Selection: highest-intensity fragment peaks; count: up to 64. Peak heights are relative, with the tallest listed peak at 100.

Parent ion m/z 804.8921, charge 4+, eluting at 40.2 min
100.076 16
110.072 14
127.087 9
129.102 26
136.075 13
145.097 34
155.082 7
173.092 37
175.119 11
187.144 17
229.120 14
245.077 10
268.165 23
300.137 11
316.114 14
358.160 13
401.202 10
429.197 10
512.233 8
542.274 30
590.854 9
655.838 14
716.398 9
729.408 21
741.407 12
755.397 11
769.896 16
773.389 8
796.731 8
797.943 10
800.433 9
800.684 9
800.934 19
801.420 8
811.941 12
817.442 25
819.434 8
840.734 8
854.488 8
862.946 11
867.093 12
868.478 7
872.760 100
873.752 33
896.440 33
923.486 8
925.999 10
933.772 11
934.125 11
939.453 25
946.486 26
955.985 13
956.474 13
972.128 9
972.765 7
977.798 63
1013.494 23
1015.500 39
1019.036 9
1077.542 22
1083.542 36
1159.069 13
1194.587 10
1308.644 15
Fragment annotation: 175.119 = y1 +R, 716.398 = y6, 817.442 = y7 +T, 946.486 = y8 +E, 1083.542 = y9 +H, 542.274 = y9++, 655.838 = y11++ +NI, 769.896 = y13++ +LD, 819.434 = y14++ +V, 862.946 = y15++ +S, 955.985 = y17++ +GE, 1013.494 = y18++ +D, 1077.542 = y19++ +K, 1159.069 = y20++ +Y, 1194.587 = y21++ +A, 796.731 = y21+++, 1308.644 = y23++ +PM, 872.760 = y23+++, 939.453 = y25+++ +EA, 977.798 = y26+++ +D, 1015.500 = y27+++ +L, 173.092 = b2 +AT, 401.202 = b4 +LD, 896.440 = b17++, 155.082 = b2-H2O, 268.165 = b3-H2O, 512.233 = b5-H2O, 145.097 = a2, 229.120 = int. LD, 245.077 = int. DE, 300.137 = int. APM, 316.114 = int. DEA, 358.160 = int. LDE, 429.197 = int. LDEA, 110.072 = imm(H), 136.075 = imm(Y)
Rank 1: ATLDEAPMAYKDGESVLDNIHETAEIVER
Confidence: very strong, 99%
Mods: none
Elemental formula: C137H218N36O51S
Calculated mass: 3215.5292 Da
Share of listed intensity explained: 69%
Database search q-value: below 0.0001
From protein: 3'-phosphate/5'-hydroxy nucleic acid ligase (Amuc_0909, B2UQK6)
Protein positions: 332-360
Species: Akkermansia muciniphila
Observed mass: 3215.539 Da
Stretches of unproven order: A1-T2, E5-A6, P7-M8, G13-E14, N19-I20, A24-E28

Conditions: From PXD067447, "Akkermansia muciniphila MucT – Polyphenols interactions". The analysed material came from Akkermansia muciniphila ATCC BAA-835. Recorded for this sample: strain: MucT (ATCC BAA-835); material: cells; medium: basal medium; treatment: vehicle control; time: 12 h. The enzyme used for digestion was trypsin. Instrument: Orbitrap Exploris 480, HCD.